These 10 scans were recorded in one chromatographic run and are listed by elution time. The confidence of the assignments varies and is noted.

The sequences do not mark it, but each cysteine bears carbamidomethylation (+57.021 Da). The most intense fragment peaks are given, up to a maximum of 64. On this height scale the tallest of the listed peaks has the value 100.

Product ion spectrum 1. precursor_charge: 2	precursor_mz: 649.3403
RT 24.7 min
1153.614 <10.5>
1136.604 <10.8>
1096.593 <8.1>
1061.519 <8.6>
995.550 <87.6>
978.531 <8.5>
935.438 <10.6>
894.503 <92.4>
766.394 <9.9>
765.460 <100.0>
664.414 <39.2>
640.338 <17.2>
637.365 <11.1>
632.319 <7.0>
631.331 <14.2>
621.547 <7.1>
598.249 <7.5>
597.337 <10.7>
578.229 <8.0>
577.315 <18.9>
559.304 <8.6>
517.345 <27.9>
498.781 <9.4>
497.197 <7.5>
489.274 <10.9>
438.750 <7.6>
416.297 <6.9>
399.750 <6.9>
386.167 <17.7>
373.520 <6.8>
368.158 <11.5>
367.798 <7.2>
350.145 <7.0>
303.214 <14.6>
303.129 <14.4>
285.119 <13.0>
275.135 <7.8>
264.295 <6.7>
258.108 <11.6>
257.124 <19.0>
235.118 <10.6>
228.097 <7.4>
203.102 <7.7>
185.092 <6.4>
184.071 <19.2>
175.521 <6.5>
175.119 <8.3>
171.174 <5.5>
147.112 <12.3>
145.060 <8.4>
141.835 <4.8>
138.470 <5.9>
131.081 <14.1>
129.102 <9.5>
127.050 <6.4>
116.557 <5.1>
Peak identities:
mz,ion
127.050,b2-H2O
129.102,y1-H2O
145.060,b2
147.112,y1
184.071,b3-H2O
185.092,int(TT-H2O)
203.102,int(TT)
275.135,a4
285.119,b4-H2O
303.129,b4
303.214,y2
386.167,b5-H2O
416.297,y3
438.750,y7-H2O^2+
489.274,y8-H2O^2+
517.345,y4
577.315,y10^2+
640.338,precursor-H2O^2+
664.414,y5
765.460,y6
894.503,y7
978.531,y8-NH3
995.550,y8
1096.593,y9
1136.604,y10-NH3
1153.614,y10
Candidate: GSGTTETFTIRK, 99%
Calculated mass: 1296.6674 Da; Mass error: -1.0 ppm; Observed mass: 1296.666 Da; Stretches of unproven order: G1-S2

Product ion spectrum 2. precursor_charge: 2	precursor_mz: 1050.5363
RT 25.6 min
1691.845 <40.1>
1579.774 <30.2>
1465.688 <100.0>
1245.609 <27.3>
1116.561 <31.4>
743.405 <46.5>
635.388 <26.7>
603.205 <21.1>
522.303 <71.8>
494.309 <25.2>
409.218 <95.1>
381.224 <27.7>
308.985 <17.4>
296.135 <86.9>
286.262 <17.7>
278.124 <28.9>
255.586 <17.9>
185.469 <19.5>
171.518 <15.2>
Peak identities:
mz,ion
278.124,b3-H2O
296.135,b3
381.224,a4
409.218,b4
494.309,a5
522.303,b5
635.388,b6
743.405,y6
1116.561,y10
1245.609,y11
1465.688,y13
1691.845,y15
Candidate: ASHILIGYEGSQTPNQKEK, 90%
Calculated mass: 2099.0647 Da; Mass error: -3.2 ppm; Observed mass: 2099.058 Da; Stretches of unproven order: A1-H3, G7-Y8, G10-T13, P14-K19

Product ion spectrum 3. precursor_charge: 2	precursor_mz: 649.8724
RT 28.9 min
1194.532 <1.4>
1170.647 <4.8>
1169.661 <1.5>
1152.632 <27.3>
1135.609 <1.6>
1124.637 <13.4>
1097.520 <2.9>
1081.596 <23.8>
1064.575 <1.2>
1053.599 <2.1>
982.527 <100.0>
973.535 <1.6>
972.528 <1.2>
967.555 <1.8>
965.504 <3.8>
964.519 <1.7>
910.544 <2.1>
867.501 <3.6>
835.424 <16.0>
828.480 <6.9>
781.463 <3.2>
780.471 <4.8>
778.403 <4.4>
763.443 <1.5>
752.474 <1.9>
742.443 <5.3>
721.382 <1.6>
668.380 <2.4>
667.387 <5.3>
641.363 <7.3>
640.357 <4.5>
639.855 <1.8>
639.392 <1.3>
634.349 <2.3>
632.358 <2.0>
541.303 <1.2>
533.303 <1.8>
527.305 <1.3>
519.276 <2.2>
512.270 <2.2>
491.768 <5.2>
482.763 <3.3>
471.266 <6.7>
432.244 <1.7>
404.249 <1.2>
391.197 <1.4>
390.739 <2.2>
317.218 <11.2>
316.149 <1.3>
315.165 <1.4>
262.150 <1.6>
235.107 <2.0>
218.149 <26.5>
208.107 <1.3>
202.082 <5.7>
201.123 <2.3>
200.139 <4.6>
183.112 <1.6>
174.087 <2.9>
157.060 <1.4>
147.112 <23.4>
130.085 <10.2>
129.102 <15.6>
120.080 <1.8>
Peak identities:
mz,ion
129.102,y1-H2O
130.085,y1-NH3
147.112,y1
174.087,a2
200.139,y2-H2O
201.123,y2-NH3
202.082,b2
218.149,y2
315.165,b3
316.149,int(LSD)
317.218,y3
390.739,b7^2+
432.244,y4
471.266,b4
482.763,b9-H2O^2+
491.768,b9^2+
512.270,int(PVLSD)
519.276,y5
541.303,b10^2+
632.358,y6
639.392,a6
641.363,precursor-NH3^2+
667.387,b6
752.474,a7
763.443,b7-NH3
780.471,b7
828.480,y8
867.501,b8
964.519,b9-H2O
965.504,b9-NH3
967.555,y9-NH3
982.527,b9
1053.599,a10
1064.575,b10-NH3
1081.596,b10
1124.637,a11
1135.609,b11-NH3
1152.632,b11
Candidate: NSLRPVLSDVAK, 99%
Calculated mass: 1297.7354 Da; Mass error: -4.0 ppm; Observed mass: 1297.730 Da; Stretches of unproven order: N1-S2, P5-V6

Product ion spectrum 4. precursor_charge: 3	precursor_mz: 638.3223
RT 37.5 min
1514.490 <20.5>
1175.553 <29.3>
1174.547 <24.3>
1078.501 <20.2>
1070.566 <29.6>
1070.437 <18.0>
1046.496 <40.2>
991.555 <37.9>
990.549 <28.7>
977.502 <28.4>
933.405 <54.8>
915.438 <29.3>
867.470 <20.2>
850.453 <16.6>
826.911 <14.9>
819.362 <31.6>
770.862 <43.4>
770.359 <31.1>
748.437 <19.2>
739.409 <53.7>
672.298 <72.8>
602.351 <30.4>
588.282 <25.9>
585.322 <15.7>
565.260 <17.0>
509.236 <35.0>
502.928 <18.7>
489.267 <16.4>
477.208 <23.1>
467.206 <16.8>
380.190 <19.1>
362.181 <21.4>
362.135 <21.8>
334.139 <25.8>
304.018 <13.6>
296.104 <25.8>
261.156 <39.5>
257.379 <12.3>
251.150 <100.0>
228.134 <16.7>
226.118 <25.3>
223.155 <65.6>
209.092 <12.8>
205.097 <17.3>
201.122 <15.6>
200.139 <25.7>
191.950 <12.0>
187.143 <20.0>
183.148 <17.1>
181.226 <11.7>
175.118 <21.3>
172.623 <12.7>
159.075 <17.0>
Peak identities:
mz,ion
200.139,int(NI-CO)
223.155,a2
228.134,int(NI)
251.150,b2
261.156,y2
362.181,b3-H2O
380.190,b3
467.206,b7^2+
489.267,y4
509.236,b4
585.322,y5-NH3
602.351,y5
672.298,b5
739.409,y6
770.359,b12^2+
770.862,b12^2+ iso1
819.362,b6
826.911,b13^2+
850.453,y7-NH3
867.470,y7
933.405,b7
1046.496,b8
1174.547,b9
1175.553,b9 iso1
Candidate: HLEEYFNIQHIDLNK, 99%
Calculated mass: 1911.9479 Da; Mass error: -1.5 ppm; Observed mass: 1911.945 Da; Stretches of unproven order: H1-L2, N14-K15

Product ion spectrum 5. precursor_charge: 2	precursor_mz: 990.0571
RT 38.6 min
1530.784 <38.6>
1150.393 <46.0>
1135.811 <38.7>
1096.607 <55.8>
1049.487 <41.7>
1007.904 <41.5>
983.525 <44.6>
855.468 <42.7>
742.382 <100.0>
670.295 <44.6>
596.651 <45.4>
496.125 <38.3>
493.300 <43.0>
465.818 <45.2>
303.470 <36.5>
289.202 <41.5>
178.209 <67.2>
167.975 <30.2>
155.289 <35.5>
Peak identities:
mz,ion
742.382,y6
855.468,y7
983.525,y8
1096.607,y9
Candidate: VLKPGGM[+15.9949]AILQIPQDLNR, 60%
Observed mass: 1978.100 Da

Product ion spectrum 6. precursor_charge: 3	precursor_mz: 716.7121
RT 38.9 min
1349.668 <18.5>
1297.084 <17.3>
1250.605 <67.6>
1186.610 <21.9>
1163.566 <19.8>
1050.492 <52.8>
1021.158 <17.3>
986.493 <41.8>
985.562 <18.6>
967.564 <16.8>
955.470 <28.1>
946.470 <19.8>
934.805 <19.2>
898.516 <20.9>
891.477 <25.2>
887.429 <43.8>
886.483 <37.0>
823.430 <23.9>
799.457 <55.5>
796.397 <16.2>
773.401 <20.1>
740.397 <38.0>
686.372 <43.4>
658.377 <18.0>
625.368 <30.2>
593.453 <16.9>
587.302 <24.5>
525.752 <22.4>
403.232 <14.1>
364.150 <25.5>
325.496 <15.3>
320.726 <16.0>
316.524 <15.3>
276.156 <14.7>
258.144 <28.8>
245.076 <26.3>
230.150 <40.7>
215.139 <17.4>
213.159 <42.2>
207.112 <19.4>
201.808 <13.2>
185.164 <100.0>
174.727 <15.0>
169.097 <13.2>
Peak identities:
mz,ion
185.164,a2
213.159,b2
215.139,int(IT)
230.150,int(TK)
245.076,int(DE)
258.144,y2-H2O
276.156,y2
525.752,y8^2+
625.368,y5
658.377,a6
686.372,b6
740.397,y6
796.397,y13^2+
799.457,b7
823.430,y7-CH4SO
887.429,y7
898.516,b8
985.562,b9
986.493,y8-CH4SO
1050.492,y8
1163.566,y9
1186.610,y10-CH4SO
1250.605,y10
1349.668,y11
Candidate: VITKDEIVSLYM[+15.9949]DHVLEK, 99%
Calculated mass: 2147.1184 Da; Mass error: -1.8 ppm; Observed mass: 2147.114 Da; Stretches of unproven order: V1-I2, T3-D5, H14-L16, E17-K18

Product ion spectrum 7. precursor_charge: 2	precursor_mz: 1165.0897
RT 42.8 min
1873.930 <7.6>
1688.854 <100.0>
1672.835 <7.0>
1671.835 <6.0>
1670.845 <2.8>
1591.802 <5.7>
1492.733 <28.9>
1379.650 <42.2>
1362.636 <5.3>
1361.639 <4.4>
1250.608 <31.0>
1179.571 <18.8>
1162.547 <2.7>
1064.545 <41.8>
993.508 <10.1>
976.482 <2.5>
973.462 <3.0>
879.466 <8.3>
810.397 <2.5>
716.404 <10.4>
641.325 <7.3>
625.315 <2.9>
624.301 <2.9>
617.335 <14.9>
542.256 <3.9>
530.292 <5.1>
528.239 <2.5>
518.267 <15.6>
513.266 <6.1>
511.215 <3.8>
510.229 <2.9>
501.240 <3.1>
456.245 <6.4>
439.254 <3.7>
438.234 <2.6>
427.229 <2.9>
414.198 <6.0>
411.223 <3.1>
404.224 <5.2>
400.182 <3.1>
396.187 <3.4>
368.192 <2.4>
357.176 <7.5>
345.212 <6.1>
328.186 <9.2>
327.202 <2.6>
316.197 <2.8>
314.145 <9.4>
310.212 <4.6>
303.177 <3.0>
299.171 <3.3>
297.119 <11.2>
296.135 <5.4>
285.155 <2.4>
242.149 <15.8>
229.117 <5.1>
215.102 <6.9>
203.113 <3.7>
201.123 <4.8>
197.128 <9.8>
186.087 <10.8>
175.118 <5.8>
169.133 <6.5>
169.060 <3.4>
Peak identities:
mz,ion
169.133,int(PV-CO)
175.118,y1
186.087,int(QG)
197.128,int(PV)
201.123,int(DL-CO)
215.102,b2
229.117,int(DL)
242.149,int(LQ)
299.171,int(LQG)
303.177,y2
310.212,int(PVI)
314.145,int(QGQ)
328.186,b3
357.176,int(DLQ)
404.224,y3
414.198,int(DLQG)
427.229,int(LQGQ)
438.234,b4-H2O
439.254,int(PVIE)
456.245,b4
501.240,y4-NH3
513.266,b5
518.267,y4
617.335,y5
624.301,b6-NH3
625.315,int(PVIEAD)
641.325,b6
716.404,y6
879.466,y7
976.482,y8-NH3
993.508,y8
1064.545,y9
1162.547,y10-NH3
1179.571,y10
1250.608,y11
1361.639,y12-H2O
1362.636,y12-NH3
1379.650,y12
1492.733,y13
1591.802,y14
1670.845,y15-H2O
1671.835,y15-NH3
1672.835,y15-NH3 iso1
1688.854,y15
1873.930,y17
Candidate: VDLQGQPVIEADANYVVNTQR, 99%
Calculated mass: 2328.1710 Da; Mass error: -2.6 ppm; Observed mass: 2328.165 Da; Stretches of unproven order: V1-D2

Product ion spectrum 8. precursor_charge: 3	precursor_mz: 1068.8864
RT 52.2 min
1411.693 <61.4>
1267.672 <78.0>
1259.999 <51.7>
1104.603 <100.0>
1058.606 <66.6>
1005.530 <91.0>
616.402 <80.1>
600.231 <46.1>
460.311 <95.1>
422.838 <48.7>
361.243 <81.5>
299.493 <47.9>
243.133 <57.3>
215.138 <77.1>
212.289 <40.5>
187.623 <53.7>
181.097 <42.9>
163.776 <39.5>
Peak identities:
mz,ion
215.138,a2
243.133,b2
361.243,y3
460.311,y4
616.402,y6
1005.530,b9
1058.606,y10
1104.603,b10
1267.672,b11
Candidate: ELVVQDLHAVYPVYNENYDDIVGVVTLK, 90%
Calculated mass: 3203.6390 Da; Mass error: -0.5 ppm; Observed mass: 3203.637 Da; Stretches of unproven order: E1-L2, V3-A9, P12-Y18, D19-V22, G23-V24, T26-K28

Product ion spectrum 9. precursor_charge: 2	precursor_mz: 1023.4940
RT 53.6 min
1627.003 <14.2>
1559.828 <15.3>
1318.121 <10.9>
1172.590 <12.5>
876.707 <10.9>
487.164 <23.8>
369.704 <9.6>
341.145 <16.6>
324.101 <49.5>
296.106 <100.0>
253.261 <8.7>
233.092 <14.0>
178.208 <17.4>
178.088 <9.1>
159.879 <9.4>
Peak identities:
mz,ion
296.106,a2
324.101,b2
341.145,int(PAGD)
487.164,b3
1559.828,y14
Candidate: CYYPAGDFEELSLILQK, 60%
Observed mass: 2044.973 Da

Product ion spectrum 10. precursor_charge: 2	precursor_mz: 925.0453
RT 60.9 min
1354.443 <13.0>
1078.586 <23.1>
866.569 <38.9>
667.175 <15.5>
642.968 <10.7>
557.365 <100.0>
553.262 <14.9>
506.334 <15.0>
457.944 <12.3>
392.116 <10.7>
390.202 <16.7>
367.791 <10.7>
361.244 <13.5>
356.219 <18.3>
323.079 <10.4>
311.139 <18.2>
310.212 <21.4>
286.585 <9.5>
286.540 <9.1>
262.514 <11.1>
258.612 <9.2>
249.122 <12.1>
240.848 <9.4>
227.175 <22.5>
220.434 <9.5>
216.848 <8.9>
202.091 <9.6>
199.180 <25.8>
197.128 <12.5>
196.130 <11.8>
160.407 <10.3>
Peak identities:
mz,ion
197.128,int(VP)
199.180,a2
227.175,b2
310.212,int(PIV)
311.139,int(FY)
356.219,b3
361.244,y3
390.202,int(LEF)
506.334,int(PIVPV)
553.262,int(LEFY)
557.365,y5
866.569,y8
Candidate: ILEFYFGIPIVPVITK, 90%
Calculated mass: 1848.0801 Da; Mass error: -2.2 ppm; Observed mass: 1848.076 Da; Stretches of unproven order: F4-I8, P9-V11, P12-V13, I14-K16

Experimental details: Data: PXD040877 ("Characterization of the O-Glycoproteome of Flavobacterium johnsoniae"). Sample: Flavobacterium johnsoniae UW101. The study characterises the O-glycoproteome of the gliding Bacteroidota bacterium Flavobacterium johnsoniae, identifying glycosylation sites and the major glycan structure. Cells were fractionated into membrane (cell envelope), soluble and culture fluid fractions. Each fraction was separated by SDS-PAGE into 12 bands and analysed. Recorded for this sample: strain: UW101; extract: SDS-PAGE gel bands, trypsin digest. The enzyme used for digestion was trypsin. For these measurements the instrument was Orbitrap Fusion Lumos.